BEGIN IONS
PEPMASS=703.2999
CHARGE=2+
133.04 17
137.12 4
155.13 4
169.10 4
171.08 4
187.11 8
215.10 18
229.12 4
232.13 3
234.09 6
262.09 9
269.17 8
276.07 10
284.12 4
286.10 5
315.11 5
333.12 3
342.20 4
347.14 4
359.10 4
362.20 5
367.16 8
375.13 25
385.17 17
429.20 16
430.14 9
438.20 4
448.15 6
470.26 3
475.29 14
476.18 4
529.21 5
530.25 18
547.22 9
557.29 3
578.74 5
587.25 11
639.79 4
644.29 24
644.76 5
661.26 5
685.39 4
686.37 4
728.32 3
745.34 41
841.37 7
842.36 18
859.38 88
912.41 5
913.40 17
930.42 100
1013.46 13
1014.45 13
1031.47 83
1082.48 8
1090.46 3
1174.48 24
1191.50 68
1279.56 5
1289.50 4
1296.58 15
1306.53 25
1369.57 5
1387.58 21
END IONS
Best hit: VDC[+57.0215]TANTNTC[+57.0215]NK[+8.0142]
Estimated probability: 99%
Mods: carbamidomethylation on C3, carbamidomethylation on C10 and a heavy SILAC label on K12
Formula: C46[13C]6H88N16[15N]2O23S2
Calculated monoisotopic mass: 1404.5853 Da
Error: -0.0 ppm
Protein's organism: Homo sapiens
Observed mass: 1404.585 Da
Residues the ladder does not order: none
Fragment matches:
| m/z | ion |
|---|---|
| 133.04 | Imm-C(cam) |
| 137.12 | y1-H2O |
| 155.13 | y1 |
| 187.11 | a2 |
| 215.10 | b2 |
| 234.09 | int C[+57.0215]T-CO |
| 262.09 | int C[+57.0215]T |
| 269.17 | y2 |
| 276.07 | int DC[+57.0215] |
| 315.11 | int C[+57.0215]TA-H2O |
| 333.12 | int C[+57.0215]TA |
| 347.14 | a3 |
| 375.13 | b3 |
| 429.20 | y3 |
| 448.15 | int DC[+57.0215]TA |
| 476.18 | b4 |
| 529.21 | b5-H2O |
| 530.25 | y4 |
| 547.22 | b5 |
| 587.25 | y10-H2O^2 |
| 644.29 | y5 |
| 644.76 | y11-H2O^2 |
| 661.26 | b6 |
| 728.32 | y6-NH3 |
| 745.34 | y6 |
| 841.37 | y7-H2O |
| 842.36 | y7-NH3 |
| 859.38 | y7 |
| 912.41 | y8-H2O |
| 913.40 | y8-NH3 |
| 930.42 | y8 |
| 1013.46 | y9-H2O |
| 1014.45 | y9-NH3 |
| 1031.47 | y9 |
| 1174.48 | y10-NH3 |
| 1191.50 | y10 |
| 1289.50 | y11-NH3 |
| 1306.53 | y11 |

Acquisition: The origin of the sample is Homo sapiens. Recorded for this sample: strain: Jurkat T cells with heavy-labelled Raji B cells; material: PD-1-OST affinity-purified complexes from cell lysate; extract: Strep-Tactin affinity purification. Digest: trypsin. Spectra were acquired on Orbitrap Fusion Lumos. These are deconvoluted peaks, so an ion of higher charge, the precursor included, can appear at its 1+ m/z.